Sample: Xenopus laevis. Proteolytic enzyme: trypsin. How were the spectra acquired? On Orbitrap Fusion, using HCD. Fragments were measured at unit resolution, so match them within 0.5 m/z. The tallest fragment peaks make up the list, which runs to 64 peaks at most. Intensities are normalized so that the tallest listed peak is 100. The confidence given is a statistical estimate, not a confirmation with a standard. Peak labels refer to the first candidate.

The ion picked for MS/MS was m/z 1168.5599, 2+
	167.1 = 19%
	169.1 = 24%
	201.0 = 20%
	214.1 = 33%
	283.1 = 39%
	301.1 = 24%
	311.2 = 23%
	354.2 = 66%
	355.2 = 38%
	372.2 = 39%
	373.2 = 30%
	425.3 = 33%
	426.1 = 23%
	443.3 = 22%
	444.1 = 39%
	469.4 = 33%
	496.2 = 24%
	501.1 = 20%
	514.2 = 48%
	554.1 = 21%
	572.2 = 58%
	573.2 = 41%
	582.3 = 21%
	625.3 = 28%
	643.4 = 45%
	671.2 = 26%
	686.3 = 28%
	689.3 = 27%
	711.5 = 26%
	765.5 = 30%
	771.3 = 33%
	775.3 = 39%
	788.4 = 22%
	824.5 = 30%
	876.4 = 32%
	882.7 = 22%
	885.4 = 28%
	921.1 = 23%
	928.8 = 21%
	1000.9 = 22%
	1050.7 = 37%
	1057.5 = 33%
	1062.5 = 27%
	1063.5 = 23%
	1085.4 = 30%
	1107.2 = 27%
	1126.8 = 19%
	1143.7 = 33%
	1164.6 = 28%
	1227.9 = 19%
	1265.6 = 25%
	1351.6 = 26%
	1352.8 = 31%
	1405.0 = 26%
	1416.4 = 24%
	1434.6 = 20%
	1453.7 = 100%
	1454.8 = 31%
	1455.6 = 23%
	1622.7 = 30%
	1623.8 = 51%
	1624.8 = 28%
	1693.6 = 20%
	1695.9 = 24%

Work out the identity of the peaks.
y(4) (444.1), y(7) (775.3), y(10) (1062.5), y(13) (1351.6), y(16) (1622.7), b(3) (214.1), b(5) (372.2), b(6) (443.3), b(7) (514.2), b(8) (643.4), b(10) (771.3), y(6)-NH3 (671.2), y(14)-H2O (1434.6), b(5)-H2O (354.2), b(7)-H2O (496.2), b(8)-H2O (625.3), a(9) (686.3), y(10) iso1 (1063.5)

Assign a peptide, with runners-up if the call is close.
AAAASAAEAGITSTTGDDSDEALLK (95%)

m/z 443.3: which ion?
mz=443.3; ion=b(6); description=the first 6 residues (AAAASA), charge 1+

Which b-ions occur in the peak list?
b3, b5, b6, b7, b8 and b10.